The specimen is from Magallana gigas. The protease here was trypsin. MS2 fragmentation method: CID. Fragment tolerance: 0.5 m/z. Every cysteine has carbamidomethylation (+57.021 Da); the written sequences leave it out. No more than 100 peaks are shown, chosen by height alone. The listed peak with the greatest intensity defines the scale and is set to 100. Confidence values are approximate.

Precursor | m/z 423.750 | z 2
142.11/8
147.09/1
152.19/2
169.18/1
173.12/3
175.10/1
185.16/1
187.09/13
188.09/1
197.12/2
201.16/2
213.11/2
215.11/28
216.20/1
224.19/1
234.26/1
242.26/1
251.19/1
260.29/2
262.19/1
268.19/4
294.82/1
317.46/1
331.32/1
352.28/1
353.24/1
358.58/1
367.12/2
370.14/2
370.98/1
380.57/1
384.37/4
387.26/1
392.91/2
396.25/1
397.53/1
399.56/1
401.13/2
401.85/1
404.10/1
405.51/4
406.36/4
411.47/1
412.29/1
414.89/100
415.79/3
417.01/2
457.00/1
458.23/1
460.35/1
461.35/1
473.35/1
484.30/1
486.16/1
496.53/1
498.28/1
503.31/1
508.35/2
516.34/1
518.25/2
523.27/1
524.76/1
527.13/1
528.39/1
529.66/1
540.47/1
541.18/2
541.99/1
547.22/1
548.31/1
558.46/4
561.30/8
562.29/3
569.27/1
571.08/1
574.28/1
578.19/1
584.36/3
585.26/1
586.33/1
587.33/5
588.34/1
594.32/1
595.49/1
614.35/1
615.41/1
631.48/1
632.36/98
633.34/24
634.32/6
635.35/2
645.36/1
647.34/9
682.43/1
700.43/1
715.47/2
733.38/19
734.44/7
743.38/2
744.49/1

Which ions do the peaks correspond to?
m/z 260.29: y2
m/z 561.30: y5
m/z 632.36: y6
m/z 733.38: y7
m/z 215.11: b2
m/z 587.33: b6
m/z 268.19: b3-H2O
m/z 187.09: a2
m/z 414.89: precursor-H2O++
m/z 562.29: y5 isotope
m/z 588.34: b6 isotope
m/z 633.34: y6 isotope
m/z 734.44: y7 isotope

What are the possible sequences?
ITATEALK (0.99)

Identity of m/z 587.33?
m/z 587.33 is labelled b6, which refers to the first 6 residues (ITATEA), charge 1+.

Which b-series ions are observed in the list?
b2 and b6.

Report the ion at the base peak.
The peak at m/z 414.89 comes from precursor-H2O++, that is, the whole peptide after loss of water.

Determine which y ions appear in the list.
y2, y5, y6 and y7.